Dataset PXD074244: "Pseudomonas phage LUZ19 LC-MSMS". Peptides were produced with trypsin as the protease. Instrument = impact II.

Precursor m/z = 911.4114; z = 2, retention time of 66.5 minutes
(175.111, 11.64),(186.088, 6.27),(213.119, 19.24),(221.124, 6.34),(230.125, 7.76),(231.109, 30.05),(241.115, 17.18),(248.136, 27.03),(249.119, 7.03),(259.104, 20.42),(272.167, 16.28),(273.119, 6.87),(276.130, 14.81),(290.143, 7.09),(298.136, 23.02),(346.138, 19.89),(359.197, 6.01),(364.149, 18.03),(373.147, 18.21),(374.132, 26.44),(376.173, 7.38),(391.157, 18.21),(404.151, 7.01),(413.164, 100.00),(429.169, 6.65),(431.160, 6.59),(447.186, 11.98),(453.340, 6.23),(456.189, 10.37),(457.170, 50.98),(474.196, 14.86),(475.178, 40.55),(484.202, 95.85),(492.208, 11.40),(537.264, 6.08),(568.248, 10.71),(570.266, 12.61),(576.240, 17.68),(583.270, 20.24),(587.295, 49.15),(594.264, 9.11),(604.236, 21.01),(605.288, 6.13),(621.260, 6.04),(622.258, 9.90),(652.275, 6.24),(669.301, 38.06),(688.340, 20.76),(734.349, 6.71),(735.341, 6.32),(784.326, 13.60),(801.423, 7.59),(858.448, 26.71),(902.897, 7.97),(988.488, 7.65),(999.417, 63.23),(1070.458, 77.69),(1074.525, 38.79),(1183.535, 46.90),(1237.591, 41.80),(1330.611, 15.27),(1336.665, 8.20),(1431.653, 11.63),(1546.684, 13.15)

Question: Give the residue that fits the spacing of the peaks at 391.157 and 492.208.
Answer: A difference of 101.051 is observed; it matches threonine (T), residue mass 101.048.

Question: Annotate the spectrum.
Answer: [(290.143, "y_2 +DR"), (568.248, "y_4 +FM"), (669.301, "y_5 +T"), (784.326, "y_6 +D"), (999.417, "y_8 +SQ"), (1070.458, "y_9 +A"), (1183.535, "y_10 +L"), (1330.611, "y_11 +F"), (1431.653, "y_12 +T"), (1546.684, "y_13 +D"), (276.130, "b_2 +QF"), (391.157, "b_3 +D"), (492.208, "b_4 +T"), (273.119, "y_2-NH3"), (652.275, "y_5-NH3"), (583.270, "y_10-H2O²⁺"), (259.104, "b_2-NH3"), (373.147, "b_3-H2O"), (374.132, "b_3-NH3"), (474.196, "b_4-H2O"), (475.178, "b_4-NH3"), (621.260, "b_5-H2O"), (622.258, "b_5-NH3"), (734.349, "b_6-H2O"), (735.341, "b_6-NH3"), (248.136, "a_2"), (902.897, "prec-NH3²⁺"), (346.138, "int(FDT-H2O)"), (364.149, "int(FDT)")]

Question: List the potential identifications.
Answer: QFDTFLASQDTFMDR
Probability: 0.99

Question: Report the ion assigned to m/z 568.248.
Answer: The m/z 568.248 peak is y_4, meaning the last 4 residues (FMDR), charge 1+.

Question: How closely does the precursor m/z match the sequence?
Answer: The computed m/z is 911.4093; the error is therefore +2.4 ppm.